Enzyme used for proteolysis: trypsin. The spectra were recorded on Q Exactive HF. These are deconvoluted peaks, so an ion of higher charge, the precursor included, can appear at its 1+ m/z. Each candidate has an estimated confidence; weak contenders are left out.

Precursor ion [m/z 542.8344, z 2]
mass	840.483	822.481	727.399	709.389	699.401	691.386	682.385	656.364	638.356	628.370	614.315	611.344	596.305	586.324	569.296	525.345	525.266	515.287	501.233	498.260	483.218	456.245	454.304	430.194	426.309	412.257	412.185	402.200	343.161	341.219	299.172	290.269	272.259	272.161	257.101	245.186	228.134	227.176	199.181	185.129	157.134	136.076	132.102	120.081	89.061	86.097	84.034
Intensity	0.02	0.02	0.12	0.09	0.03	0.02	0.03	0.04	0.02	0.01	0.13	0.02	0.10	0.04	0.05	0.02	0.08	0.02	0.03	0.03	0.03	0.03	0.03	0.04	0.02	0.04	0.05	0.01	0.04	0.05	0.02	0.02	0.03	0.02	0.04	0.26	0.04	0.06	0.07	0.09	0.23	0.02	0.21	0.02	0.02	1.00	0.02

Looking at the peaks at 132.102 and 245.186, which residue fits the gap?
The observed gap, 113.084, agrees with the residue mass of leucine or isoleucine (L/I), 113.084.

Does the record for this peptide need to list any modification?
Negative.

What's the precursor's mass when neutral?
1083.654 Da, calculated as (m/z − 1.00728) × 2.

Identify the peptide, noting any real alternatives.
ALSDGGLLILL, confident, 99%

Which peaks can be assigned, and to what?
86.097 -> L/I immonium | 132.102 -> y1 | 157.134 -> a2 | 185.129 -> b2 | 227.176 -> y2-H2O | 228.134 -> internal-GGL | 245.186 -> y2 | 272.161 -> b3 | 341.219 -> internal-GGLL | 343.161 -> internal-DGGL | 483.218 -> b6-H2O | 501.233 -> b6 | 586.324 -> a7 | 596.305 -> b7-H2O | 614.315 -> b7 | 699.401 -> a8 | 709.389 -> b8-H2O | 727.399 -> b8 | 822.481 -> b9-H2O | 840.483 -> b9

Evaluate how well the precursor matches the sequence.
Compared with the calculated m/z (542.8343), the error amounts to +0.3 ppm.